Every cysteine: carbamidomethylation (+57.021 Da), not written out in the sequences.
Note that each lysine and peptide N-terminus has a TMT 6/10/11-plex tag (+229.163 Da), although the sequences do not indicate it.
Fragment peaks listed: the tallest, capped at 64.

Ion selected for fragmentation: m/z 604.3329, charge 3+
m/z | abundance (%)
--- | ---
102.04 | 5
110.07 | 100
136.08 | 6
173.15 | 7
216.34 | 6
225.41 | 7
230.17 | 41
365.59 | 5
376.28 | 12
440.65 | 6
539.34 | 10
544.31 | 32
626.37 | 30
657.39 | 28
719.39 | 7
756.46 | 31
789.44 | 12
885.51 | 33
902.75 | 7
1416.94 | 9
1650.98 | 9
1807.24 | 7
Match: WQLVEHYSYK, probability 0.99
Modified residues: only the fixed ones | Molecular formula: C81[13C]8H129N17[15N]2O21 | Calculated monoisotopic mass: 1809.9820 Da | Precursor error: -2.8 ppm | Matched intensity: 82% | From protein: Tyrosine-protein kinase SYK (SYK, P43405) | Protein positions: 238-247 | Protein's organism: Homo sapiens | Peptide ends: one end was not made by the enzyme | Order not fixed by the main ion series: W1-Q2
Assigned peaks: 110.07 imm H | 136.08 imm Y | 230.17 intact tag | 376.28 y1 | 539.34 y2 | 544.31 b2 | 626.37 y3 | 657.39 b3 | 756.46 b4 | 789.44 y4 | 885.51 b5

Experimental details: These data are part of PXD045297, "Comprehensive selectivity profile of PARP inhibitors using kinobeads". The origin of the sample is Homo sapiens. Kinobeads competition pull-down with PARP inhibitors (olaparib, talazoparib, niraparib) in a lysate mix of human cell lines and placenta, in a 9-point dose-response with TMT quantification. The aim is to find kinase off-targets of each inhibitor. Experimental condition: material: lysate mix of HEK293, K-562, HepG2 cells and placenta; method: kinobeads pull-down, TMT labelled. The enzyme used for digestion was trypsin.